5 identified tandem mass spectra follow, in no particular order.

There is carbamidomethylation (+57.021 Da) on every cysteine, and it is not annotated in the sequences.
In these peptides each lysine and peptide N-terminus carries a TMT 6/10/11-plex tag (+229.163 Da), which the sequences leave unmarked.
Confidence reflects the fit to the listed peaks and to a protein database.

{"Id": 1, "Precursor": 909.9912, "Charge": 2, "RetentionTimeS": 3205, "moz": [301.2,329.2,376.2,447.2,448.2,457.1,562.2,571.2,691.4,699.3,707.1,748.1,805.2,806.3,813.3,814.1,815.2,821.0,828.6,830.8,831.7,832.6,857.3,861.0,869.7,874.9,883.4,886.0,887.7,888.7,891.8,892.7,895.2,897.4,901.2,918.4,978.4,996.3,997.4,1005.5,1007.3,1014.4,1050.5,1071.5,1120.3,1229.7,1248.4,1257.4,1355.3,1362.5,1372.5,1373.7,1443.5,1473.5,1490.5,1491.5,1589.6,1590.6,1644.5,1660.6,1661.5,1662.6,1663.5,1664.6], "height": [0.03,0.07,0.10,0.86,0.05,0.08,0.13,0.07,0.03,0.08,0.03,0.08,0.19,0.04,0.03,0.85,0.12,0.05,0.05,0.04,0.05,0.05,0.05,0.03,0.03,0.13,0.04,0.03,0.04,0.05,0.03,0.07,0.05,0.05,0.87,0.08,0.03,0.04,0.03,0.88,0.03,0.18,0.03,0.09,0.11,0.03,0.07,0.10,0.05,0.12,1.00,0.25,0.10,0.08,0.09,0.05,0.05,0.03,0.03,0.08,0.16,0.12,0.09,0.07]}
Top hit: VQNQDSLGWDAK (prob. 99%)
Assignments:
301.2 → a1+
329.2 → b1+
376.2 → y1+
447.2 → y2+
448.2 → y2+ isotope
457.1 → b2+
562.2 → y3+
571.2 → b3+
699.3 → b4+
748.1 → y4+
805.2 → y5+
806.3 → y5+ isotope
814.1 → b5+
815.2 → b5+ isotope
883.4 → b6-H2O+
918.4 → y6+
996.3 → b7-H2O+
1005.5 → y7+
1014.4 → b7+
1071.5 → b8+
1120.3 → y8+
1248.4 → y9+
1257.4 → b9+
1355.3 → b10-NH3+
1362.5 → y10+
1372.5 → b10+
1443.5 → b11+
1473.5 → y11-NH3+
1490.5 → y11+
1491.5 → y11+ isotope

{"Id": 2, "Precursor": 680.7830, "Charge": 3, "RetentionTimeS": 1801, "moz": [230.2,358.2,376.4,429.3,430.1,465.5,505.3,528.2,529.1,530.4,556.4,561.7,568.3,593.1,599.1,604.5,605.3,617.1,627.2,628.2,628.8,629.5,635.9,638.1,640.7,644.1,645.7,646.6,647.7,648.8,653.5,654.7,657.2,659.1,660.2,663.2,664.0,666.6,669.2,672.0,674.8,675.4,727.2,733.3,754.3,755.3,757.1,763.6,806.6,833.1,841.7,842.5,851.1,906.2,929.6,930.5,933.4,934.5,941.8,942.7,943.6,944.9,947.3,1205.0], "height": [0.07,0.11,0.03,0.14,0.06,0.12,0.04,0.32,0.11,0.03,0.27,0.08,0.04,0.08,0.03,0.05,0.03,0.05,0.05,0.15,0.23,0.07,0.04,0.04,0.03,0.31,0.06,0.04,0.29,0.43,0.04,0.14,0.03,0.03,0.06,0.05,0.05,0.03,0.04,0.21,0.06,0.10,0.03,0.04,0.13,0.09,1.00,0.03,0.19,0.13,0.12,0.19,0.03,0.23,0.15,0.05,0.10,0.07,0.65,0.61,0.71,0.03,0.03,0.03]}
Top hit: QAVPEKPVKK (prob. 99%)
Assignments:
358.2 → b1+
376.4 → y1+
429.3 → b2+
465.5 → y4++
528.2 → b3+
529.1 → b3+ isotope
556.4 → b6++
561.7 → y9+++
644.1 → y5++
654.7 → b8++
754.3 → b5+
757.1 → y7++
806.6 → y8++
833.1 → b9++ or y9-H2O++
842.5 → y9++
929.6 → y4+
930.5 → y4+ isotope

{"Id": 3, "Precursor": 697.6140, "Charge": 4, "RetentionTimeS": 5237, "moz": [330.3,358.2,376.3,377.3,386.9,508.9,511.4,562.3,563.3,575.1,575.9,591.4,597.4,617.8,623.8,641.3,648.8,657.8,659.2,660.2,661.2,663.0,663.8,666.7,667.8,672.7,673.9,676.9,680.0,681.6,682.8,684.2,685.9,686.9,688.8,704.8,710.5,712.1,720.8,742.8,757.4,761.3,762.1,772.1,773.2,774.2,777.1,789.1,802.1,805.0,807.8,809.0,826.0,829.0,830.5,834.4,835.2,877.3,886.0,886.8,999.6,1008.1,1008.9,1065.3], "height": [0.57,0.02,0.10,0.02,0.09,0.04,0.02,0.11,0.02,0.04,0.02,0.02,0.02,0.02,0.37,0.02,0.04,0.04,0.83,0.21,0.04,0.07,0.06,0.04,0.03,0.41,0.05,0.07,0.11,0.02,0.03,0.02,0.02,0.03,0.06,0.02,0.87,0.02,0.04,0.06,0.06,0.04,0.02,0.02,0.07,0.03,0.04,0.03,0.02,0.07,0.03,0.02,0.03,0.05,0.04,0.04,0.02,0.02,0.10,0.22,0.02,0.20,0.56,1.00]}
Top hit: ANCPHIVQFGSTDDPFLPWK (prob. 99%)
Assignments:
330.3 → y3++
376.3 → y1+
377.3 → y1+ isotope
386.9 → y4++
562.3 → y2+
563.3 → y2+ isotope
623.8 → y8++
659.2 → y3+
660.2 → y3+ isotope
720.8 → b11++
829.0 → b13++
886.8 → b14++
1008.9 → b16++
1065.3 → b17++

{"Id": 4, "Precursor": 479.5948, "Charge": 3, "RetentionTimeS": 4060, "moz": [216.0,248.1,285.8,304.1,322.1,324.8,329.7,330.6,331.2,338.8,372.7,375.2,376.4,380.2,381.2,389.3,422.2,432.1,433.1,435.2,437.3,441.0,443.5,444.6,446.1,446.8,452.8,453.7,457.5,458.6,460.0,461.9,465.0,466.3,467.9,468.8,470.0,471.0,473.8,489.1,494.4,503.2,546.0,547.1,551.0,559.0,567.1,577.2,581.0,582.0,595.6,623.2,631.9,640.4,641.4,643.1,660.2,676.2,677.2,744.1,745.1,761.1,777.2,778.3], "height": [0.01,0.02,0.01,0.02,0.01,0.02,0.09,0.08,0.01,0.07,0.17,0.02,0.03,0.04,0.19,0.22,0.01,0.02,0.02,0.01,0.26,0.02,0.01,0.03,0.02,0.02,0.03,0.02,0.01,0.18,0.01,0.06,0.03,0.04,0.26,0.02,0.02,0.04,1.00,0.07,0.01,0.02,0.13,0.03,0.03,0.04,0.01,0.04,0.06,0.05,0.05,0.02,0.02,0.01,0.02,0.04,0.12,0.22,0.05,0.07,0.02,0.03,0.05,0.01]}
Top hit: IFSVTNGGQER (prob. 99%)
Assignments:
381.2 → y7++
389.3 → b5++
432.1 → y3+
437.3 → b6-H2O++
489.1 → y4+
546.0 → y5+
547.1 → y5+ isotope
577.2 → b3+
660.2 → y6+
676.2 → b4+
677.2 → b4+ isotope
761.1 → y7+
777.2 → b5+
778.3 → b5+ isotope

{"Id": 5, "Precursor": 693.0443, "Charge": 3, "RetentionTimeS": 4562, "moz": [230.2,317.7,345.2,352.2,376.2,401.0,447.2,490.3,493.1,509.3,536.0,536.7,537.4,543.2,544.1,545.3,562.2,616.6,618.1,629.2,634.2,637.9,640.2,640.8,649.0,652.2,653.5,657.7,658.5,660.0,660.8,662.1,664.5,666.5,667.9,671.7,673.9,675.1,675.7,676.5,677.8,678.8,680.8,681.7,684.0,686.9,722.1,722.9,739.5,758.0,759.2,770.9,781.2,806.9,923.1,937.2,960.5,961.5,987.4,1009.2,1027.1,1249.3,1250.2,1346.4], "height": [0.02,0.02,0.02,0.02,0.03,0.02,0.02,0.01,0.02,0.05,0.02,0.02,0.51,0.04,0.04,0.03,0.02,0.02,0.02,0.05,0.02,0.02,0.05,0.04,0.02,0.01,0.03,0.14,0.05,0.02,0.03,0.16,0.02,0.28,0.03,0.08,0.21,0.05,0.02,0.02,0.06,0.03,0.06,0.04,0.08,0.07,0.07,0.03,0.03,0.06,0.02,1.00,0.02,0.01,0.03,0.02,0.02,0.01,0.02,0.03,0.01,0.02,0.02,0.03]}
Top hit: LGHPPPPGASGVYQAFPR (prob. 90%)
Assignments:
317.7 → b4++
509.3 → a3+
537.4 → b3+
634.2 → b4+
649.0 → b12++
673.9 → y13++
770.9 → y15++

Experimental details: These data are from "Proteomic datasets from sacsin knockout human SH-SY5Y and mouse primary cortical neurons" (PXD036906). The sample derives from Mus musculus. Protease for the digest: trypsin. Method used for fragmentation: CID. Fragment tolerance: 0.5 m/z.